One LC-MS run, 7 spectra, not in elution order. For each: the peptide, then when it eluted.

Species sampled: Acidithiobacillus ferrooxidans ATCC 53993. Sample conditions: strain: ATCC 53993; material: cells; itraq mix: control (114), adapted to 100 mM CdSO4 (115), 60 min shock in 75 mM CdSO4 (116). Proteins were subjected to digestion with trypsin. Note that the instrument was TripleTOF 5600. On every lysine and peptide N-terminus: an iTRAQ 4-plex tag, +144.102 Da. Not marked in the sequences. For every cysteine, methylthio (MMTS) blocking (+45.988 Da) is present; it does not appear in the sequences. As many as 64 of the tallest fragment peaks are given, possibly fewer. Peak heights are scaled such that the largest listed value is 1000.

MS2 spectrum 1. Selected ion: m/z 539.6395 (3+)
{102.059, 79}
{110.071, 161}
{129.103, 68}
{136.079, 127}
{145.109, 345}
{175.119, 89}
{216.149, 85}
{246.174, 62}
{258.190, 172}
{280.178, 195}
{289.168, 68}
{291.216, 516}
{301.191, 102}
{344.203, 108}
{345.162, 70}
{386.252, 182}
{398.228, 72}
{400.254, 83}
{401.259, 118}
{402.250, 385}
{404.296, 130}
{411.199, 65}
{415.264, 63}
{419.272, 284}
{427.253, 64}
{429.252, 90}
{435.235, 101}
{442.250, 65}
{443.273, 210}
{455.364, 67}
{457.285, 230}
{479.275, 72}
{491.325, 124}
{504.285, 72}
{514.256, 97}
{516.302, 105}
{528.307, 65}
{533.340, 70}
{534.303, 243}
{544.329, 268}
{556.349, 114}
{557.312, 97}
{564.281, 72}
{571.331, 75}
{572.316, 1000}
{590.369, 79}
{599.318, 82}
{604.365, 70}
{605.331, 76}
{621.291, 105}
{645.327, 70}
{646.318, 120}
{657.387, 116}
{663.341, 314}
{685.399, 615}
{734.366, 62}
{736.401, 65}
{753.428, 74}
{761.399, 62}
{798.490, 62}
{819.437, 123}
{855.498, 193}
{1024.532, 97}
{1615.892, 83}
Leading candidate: LQGELLGVEDQK [0.99]
What each peak is:
- cleaved tag, 145.109
- b1, 258.190
- y1, 291.216
- b2, 386.252
- y2-H2O, 401.259
- y2-NH3, 402.250
- y2, 419.272
- b3, 443.273
- y3, 534.303
- b4, 572.316
- y4-H2O, 645.327
- y4-NH3, 646.318
- y4, 663.341
- b5, 685.399
- b6, 798.490
- y6, 819.437
- b7, 855.498
Retention time: 86.6 min

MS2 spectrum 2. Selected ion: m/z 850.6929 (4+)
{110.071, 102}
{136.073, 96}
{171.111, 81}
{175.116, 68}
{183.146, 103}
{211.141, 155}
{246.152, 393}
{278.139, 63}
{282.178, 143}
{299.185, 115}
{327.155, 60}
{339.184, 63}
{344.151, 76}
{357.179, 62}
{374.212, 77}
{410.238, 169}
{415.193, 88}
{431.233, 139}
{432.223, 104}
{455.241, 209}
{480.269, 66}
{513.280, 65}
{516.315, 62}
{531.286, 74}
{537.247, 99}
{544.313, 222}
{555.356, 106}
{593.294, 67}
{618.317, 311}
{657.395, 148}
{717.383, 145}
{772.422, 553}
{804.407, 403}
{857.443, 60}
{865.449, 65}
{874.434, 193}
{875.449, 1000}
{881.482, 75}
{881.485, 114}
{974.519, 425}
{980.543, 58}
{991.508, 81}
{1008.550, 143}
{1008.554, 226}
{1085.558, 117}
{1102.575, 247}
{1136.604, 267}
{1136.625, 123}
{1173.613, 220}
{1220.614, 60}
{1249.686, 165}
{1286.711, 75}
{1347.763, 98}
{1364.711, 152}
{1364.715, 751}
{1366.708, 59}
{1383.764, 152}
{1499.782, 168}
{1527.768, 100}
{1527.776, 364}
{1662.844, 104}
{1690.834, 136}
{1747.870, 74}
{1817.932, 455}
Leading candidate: ASAGLLDHVQLDYYGAPTPLAQVASVSVADAR [0.99]
What each peak is:
- immonium H, 110.071
- immonium Y, 136.073
- int GL, 171.111
- y1, 175.116
- int PL-CO, 183.146
- int PL, 211.141
- y2, 246.152
- int PLA, 282.178
- y3-NH3, 344.151
- b3, 374.212
- int PLAQ, 410.238
- y4-NH3, 415.193
- b4, 431.233
- y4, 432.223
- b8++, 455.241
- y5-H2O, 513.280
- y5, 531.286
- b5, 544.313
- y6, 618.317
- b6, 657.395
- y7, 717.383
- b7, 772.422
- y8, 804.407
- y9-H2O, 857.443
- b15-H2O++, 865.449
- b15++, 874.434
- y9, 875.449
- y10, 974.519
- b9, 1008.554
- y11-NH3, 1085.558
- y11, 1102.575
- b10, 1136.625
- y12, 1173.613
- b11, 1249.686
- y13, 1286.711
- b12, 1364.715
- y14-NH3, 1366.708
- y14, 1383.764
- a13, 1499.782
- b13, 1527.776
- a14, 1662.844
- b14, 1690.834
- b15, 1747.870
Retention time: 155.2 min

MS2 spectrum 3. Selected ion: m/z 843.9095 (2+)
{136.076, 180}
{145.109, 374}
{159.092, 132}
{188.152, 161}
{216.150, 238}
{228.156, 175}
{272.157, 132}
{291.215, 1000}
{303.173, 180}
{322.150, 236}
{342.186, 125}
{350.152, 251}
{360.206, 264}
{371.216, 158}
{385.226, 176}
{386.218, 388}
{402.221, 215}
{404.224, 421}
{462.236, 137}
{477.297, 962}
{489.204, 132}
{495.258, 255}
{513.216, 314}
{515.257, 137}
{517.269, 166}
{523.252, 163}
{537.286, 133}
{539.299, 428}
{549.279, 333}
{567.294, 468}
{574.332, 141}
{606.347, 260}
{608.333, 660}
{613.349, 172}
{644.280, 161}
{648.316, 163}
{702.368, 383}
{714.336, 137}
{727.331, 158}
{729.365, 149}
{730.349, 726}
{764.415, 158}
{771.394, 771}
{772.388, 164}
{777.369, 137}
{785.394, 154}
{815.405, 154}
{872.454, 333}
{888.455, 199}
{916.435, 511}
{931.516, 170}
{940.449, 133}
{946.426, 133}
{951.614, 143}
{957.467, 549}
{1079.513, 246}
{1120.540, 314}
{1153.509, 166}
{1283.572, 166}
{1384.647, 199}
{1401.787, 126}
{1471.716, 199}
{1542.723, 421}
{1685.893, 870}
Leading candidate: ASTYYWYMWK [0.99]
What each peak is:
- immonium Y, 136.076
- cleaved tag, 145.109
- immonium W, 159.092
- a1, 188.152
- b1, 216.150
- y1, 291.215
- b2, 303.173
- int YW, 350.152
- b3-H2O, 386.218
- b3, 404.224
- y2, 477.297
- int YYW, 513.216
- b4-H2O, 549.279
- b4, 567.294
- y3, 608.333
- y9-H2O++, 727.331
- b5, 730.349
- y4, 771.394
- b6, 916.435
- y5-NH3, 940.449
- y5, 957.467
- b7, 1079.513
- y6, 1120.540
- y8, 1384.647
Retention time: 118.7 min

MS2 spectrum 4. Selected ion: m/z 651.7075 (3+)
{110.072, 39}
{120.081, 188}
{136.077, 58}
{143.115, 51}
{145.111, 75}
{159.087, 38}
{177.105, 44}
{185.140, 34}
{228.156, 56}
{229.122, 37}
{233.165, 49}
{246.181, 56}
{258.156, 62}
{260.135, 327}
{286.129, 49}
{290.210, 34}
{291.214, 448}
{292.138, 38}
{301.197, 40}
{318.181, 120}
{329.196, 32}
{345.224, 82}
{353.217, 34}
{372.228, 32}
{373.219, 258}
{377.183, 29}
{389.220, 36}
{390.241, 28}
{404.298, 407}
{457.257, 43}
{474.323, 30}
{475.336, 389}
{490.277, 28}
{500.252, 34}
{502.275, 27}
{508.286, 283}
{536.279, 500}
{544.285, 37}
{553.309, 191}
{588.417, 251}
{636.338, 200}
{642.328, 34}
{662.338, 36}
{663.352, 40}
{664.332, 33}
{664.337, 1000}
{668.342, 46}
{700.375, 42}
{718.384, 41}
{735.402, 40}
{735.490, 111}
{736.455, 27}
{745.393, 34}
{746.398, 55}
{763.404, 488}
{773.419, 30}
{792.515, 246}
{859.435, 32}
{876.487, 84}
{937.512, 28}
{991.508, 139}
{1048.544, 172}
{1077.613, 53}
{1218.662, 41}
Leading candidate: DLYQVLDGIGFLALK [0.99]
What each peak is:
- immonium F, 120.081
- immonium Y, 136.077
- cleaved tag, 145.111
- b1, 260.135
- y1, 291.214
- int IGF, 318.181
- a2, 345.224
- b2, 373.219
- int GFLA, 389.220
- y2, 404.298
- y3, 475.336
- a3, 508.286
- b3, 536.279
- y4, 588.417
- b4, 664.337
- y5, 735.490
- b5-H2O, 745.393
- b5-NH3, 746.398
- b5, 763.404
- y6, 792.515
- b6, 876.487
- b7, 991.508
- b8, 1048.544
- b10, 1218.662
Retention time: 186.6 min

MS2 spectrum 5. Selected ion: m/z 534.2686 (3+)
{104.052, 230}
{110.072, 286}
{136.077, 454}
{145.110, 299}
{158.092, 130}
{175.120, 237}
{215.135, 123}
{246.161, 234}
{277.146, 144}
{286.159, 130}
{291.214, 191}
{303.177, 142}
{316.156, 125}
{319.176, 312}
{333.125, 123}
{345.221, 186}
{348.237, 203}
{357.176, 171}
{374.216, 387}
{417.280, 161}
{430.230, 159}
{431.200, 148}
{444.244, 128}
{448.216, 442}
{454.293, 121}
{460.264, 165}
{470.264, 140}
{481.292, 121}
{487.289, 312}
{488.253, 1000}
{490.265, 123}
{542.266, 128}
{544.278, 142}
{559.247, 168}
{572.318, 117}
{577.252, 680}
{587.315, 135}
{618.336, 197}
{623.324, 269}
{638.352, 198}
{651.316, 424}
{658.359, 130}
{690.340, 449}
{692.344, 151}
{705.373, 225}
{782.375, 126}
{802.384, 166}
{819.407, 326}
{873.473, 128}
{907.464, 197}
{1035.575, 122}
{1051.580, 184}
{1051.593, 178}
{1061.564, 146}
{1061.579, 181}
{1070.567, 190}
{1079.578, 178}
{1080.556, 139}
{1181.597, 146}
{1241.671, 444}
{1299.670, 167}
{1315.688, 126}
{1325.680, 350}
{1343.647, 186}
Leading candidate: ATGNYMNSMLAQR [0.90]
What each peak is:
- immonium M, 104.052
- immonium Y, 136.077
- cleaved tag, 145.110
- y1-NH3, 158.092
- y1, 175.120
- y2, 303.177
- int MNS, 333.125
- b3, 374.216
- a4, 460.264
- y4-NH3, 470.264
- b4, 488.253
- y5, 618.336
- a5, 623.324
- b5, 651.316
- y6, 705.373
- b6, 782.375
- y7-NH3, 802.384
- y7, 819.407
Retention time: 73.7 min

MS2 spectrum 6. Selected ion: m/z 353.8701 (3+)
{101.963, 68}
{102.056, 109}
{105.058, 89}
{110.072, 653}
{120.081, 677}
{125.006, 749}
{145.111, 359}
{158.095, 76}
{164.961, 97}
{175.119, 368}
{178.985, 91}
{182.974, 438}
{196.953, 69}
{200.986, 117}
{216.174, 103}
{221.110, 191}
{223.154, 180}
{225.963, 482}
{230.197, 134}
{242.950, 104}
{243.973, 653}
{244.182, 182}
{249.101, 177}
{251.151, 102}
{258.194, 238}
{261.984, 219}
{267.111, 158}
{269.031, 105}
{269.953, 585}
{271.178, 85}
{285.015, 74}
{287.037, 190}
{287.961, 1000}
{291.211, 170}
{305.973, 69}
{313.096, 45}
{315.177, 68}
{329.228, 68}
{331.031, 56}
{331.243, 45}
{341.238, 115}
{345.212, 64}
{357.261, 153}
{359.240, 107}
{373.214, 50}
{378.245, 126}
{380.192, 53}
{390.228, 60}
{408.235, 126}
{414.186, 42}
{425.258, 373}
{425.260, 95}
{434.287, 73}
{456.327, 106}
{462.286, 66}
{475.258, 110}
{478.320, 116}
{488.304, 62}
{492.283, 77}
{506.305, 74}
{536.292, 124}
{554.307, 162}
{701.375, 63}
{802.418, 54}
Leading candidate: LTFEHLR [0.99]
What each peak is:
- immonium E, 102.056
- immonium H, 110.072
- immonium F, 120.081
- cleaved tag, 145.111
- y1-NH3, 158.095
- y1, 175.119
- a1, 230.197
- b1, 258.194
- y2-NH3, 271.178
- a2, 331.243
- b2, 359.240
- int EHL, 380.192
- y3-NH3, 408.235
- y3, 425.260
- a3, 478.320
- b3-H2O, 488.304
- b3, 506.305
- y4-H2O, 536.292
- y4, 554.307
- y5, 701.375
- y6, 802.418
Retention time: 61.6 min

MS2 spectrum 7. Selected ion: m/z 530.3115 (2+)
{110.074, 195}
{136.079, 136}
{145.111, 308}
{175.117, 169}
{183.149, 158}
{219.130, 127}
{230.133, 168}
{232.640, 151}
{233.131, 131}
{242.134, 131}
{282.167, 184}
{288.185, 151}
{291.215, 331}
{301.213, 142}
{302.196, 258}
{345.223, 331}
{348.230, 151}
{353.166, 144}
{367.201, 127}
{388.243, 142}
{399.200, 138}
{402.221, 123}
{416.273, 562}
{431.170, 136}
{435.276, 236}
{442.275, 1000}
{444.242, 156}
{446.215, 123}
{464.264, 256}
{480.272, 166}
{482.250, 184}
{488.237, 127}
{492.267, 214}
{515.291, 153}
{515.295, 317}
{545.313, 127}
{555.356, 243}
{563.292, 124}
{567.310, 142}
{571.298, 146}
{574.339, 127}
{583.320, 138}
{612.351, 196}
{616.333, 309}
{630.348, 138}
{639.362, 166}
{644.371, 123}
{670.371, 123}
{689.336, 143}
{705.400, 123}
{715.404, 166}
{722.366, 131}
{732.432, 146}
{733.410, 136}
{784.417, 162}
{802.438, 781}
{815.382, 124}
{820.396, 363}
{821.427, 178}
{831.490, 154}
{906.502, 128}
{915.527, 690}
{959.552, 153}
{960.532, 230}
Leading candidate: LSVAEAGIR [0.99]
What each peak is:
- y1, 175.117
- b2, 345.223
- y6, 616.333
- b5, 644.371
- b6, 715.404
- y8-H2O, 784.417
- y8, 802.438
Retention time: 64.4 min